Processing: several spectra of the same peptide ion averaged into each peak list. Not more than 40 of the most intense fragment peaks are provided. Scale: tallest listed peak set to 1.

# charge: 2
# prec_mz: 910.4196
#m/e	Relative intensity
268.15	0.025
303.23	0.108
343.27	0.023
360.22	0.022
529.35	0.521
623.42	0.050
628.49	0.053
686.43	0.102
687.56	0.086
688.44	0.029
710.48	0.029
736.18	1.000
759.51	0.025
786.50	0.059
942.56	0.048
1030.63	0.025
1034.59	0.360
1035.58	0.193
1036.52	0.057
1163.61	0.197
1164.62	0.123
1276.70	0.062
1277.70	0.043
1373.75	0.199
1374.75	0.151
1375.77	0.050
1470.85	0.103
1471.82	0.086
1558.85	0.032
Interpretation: DM[+15.9949]SPPLEWYGVPEGAR (prob. 0.99)
Theoretical neutral mass: 1818.8247 Da | Intensity explained: 84%
Peak annotations:
736.18 y13²⁺
529.35 y5
1034.59 y9
1373.75 y12
1163.61 y10
1035.58 y9 M+1
1374.75 y12 M+1
1164.62 y10 M+1
303.23 y3
1470.85 y13
1471.82 y13 M+1
1276.70 y11
786.50 b7
628.49 y6
1277.70 y11 M+1

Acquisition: The sample was prepared from Zea mays. Fragmented by HCD. Fragment masses are of low resolution, good to about 0.5 m/z.